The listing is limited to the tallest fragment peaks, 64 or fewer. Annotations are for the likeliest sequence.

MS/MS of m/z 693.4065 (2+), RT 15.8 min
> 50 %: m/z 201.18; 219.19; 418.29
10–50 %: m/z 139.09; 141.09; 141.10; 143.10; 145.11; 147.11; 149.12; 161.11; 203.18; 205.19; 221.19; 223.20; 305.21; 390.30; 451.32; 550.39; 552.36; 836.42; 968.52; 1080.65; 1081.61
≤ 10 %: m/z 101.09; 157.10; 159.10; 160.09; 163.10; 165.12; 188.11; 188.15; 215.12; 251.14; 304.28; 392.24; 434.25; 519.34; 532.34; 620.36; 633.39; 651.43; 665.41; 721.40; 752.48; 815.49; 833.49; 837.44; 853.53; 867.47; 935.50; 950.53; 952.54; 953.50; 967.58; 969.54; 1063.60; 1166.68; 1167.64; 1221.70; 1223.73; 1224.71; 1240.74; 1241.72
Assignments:
y1	451.32
y2	550.39
y3	665.41
y5	867.47
y6	968.52
b1	418.29
b2	519.34
b4	721.40
b5	836.42
b6	935.50
a1	390.30
tag ion	305.21
Best match: [iTRAQ8plex]-LTSDDVK[iTRAQ8plex]
Posterior probability: 0.98
Calculated monoisotopic mass: 1384.8023 Da
Error: -2.8 ppm
Share of listed intensity explained: 23%
Bonds covered: 5 of 6
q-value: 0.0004
Protein's organism: Acanthochromis polyacanthus

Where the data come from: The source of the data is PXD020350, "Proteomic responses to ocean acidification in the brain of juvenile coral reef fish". Source organism: Acanthochromis polyacanthus. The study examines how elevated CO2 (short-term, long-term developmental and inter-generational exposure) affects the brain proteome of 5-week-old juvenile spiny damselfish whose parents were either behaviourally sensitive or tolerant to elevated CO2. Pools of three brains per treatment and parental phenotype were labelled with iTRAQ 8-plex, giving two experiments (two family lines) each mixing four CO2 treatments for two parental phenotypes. Conditions of this sample: material: whole brain; time: juvenile, 5 weeks old; extract: protein, tryptic peptides, SCX fractionated; mixed channels: control and elevated CO2 (short-term, long-term, inter-generational) for sensitive and tolerant parental phenotypes. The proteins were cleaved with trypsin. What were the spectra measured on? Q Exactive HF.